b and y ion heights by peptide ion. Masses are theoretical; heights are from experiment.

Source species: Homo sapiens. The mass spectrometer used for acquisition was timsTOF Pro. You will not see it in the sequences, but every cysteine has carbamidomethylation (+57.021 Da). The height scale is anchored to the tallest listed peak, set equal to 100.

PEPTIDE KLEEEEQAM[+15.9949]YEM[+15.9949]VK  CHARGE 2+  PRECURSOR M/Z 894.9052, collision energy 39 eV
  371.2289		100 (b3)
  393.2166		53 (y3)
  500.2715		47 (b4)
  522.2592		82 (y4)
  629.3141		23 (b5)
  685.3225		31 (y5)
  758.3567		62 (b6)
  832.3579		39 (y6)
  886.4153		64 (b7)
  903.3951		32 (y7)
  957.4524		66 (b8)
  1031.4536		44 (y8)
  1104.4878		12 (b9)

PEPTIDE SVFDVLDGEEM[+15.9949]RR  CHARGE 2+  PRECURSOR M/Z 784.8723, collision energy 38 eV
  334.1761		9 (b3)
  449.2031		62 (b4)
  478.2555		48 (y3)
  548.2715		55 (b5)
  607.2980		20 (y4)
  661.3555		51 (b6)
  776.3825		100 (b7)
  793.3621		69 (y6)
  833.4039		95 (b8)
  908.3890		9 (y7)
  962.4465		11 (b9)
  1021.4731		29 (y8)
  1120.5415		9 (y9)
  1235.5685		9 (y10)
  1382.6368		32 (y11)

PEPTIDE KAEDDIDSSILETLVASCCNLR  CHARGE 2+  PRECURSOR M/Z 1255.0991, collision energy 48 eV
  444.2089		39 (b4)
  559.2358		100 (b5)
  672.3199		12 (b6)
  722.3073		62 (y5)
  787.3469		29 (b7)
  809.3393		54 (y6)
  880.3764		12 (y7)
  979.4448		12 (y8)
  1092.5288		49 (y9)
  1193.5765		26 (y10)
  1700.8589		11 (b16)

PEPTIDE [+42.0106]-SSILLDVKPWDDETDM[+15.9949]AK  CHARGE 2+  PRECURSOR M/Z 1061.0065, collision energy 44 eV
  218.1499		31 (y2)
  330.1660		52 (b3)
  365.1853		56 (y3)
  443.2500		74 (b4)
  480.2122		71 (y4)
  556.3341		54 (b5)
  581.2599		12 (y5)
  671.3610		100 (b6)
  710.3026		46 (y6)
  770.4294		54 (b7)
  825.3295		61 (y7)
  898.5244		31 (b8)
  1223.4885		53 (y10)
  1351.5835		72 (y11)

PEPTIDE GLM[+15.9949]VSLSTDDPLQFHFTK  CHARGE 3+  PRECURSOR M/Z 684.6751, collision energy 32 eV
  248.1605		74 (y2)
  318.1482		78 (b3)
  395.2289		64 (y3)
  417.2166		46 (b4)
  460.7531		47 (y7(2+))
  504.2487		46 (b5)
  509.2794		94 (y8(2+))
  532.2878		61 (y4)
  566.7929		100 (y9(2+))
  624.3064		50 (y10(2+))
  674.8303		73 (y11(2+))
  679.3562		44 (y5)
  704.3647		45 (b7)
  718.3463		77 (y12(2+))
  774.8883		35 (y13(2+))
  805.4124		35 (b8)
  807.4148		54 (y6)
  818.4043		45 (y14(2+))
  829.3981		55 (b15(2+))
  867.9385		52 (y15(2+))
  920.4988		41 (y7)
  941.4562		45 (y16(2+))
  1017.5516		28 (y8)
  1132.5786		25 (y9)
  1247.6055		22 (y10)
  1348.6532		43 (y11)
  1435.6852		53 (y12)

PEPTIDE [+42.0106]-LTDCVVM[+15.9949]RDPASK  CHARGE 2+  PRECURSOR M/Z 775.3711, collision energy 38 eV
  234.1448		63 (y2)
  305.1819		28 (y3)
  372.1765		49 (b3)
  402.2347		100 (y4)
  517.2617		26 (y5)
  532.2072		18 (b4)
  631.2756		32 (b5)
  673.3628		19 (y6)
  730.3440		32 (b6)
  820.3982		56 (y7)
  919.4666		12 (y8)
  1018.5350		23 (y9)
  1033.4805		17 (b8)
  1148.5074		29 (b9)
  1178.5657		17 (y10)
  1245.5602		10 (b10)
  1293.5925		10 (y11)
  1316.5973		5 (b11)